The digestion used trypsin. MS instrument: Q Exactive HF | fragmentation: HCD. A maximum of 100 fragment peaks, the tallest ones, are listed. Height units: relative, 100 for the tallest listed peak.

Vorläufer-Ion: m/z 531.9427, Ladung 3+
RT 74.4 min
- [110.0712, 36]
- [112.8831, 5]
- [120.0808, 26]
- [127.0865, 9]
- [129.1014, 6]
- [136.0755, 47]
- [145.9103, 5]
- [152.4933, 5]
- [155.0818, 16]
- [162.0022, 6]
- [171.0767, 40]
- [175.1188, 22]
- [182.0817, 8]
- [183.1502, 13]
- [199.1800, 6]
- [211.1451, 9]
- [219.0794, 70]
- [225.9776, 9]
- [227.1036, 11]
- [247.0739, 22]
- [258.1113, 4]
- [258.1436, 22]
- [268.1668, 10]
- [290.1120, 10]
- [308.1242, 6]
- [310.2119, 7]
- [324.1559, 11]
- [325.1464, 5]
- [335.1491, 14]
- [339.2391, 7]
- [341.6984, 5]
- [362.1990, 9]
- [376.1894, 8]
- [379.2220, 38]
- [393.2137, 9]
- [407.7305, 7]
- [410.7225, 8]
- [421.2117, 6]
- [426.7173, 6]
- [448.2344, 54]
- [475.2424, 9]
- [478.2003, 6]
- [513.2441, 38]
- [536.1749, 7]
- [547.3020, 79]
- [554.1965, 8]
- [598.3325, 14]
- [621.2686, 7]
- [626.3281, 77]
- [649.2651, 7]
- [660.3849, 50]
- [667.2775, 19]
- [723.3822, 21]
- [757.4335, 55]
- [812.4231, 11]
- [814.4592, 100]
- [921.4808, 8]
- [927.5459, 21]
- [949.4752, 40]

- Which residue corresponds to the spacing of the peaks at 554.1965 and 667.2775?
  Subtraction gives 113.0810, which matches the residue mass of leucine or isoleucine (L/I) (113.0841).

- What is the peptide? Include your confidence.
  DMYSGLIGPLVIC(+57.02)R
Reliability: 0.99
Also possible: none close

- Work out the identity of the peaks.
  175.1188 y1+ +R, 335.1491 y2+ +C(+57.02), 448.2344 y3+ +I, 547.3020 y4+ +V, 660.3849 y5+ +L, 757.4335 y6+ +P, 379.2220 y6++, 814.4592 y7+ +G, 407.7305 y7++, 927.5459 y8+ +I, 247.0739 b2+ +DM, 554.1965 b5+ +YSG, 667.2775 b6+ +L, 536.1749 b5-H2O+, 649.2651 b6-H2O+, 219.0794 a2+, 127.0865 int GP-CO, 155.0818 int GP, 183.1502 int PL-CO, 211.1451 int PL, 258.1436 int SGL, 268.1668 int IGP, 290.1120 int YSG-H2O, 308.1242 int YSG, 310.2119 int PLV, 136.0755 immonium Y

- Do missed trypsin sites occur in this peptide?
  No missed cleavages.

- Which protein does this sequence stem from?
  ferroxidase (SMAX5B_022299, A0A2U9C202), residues 888 to 901; it is shared, with other genes numbering 2.

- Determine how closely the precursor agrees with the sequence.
  Error +0.5 ppm vs. calculated m/z 531.9424.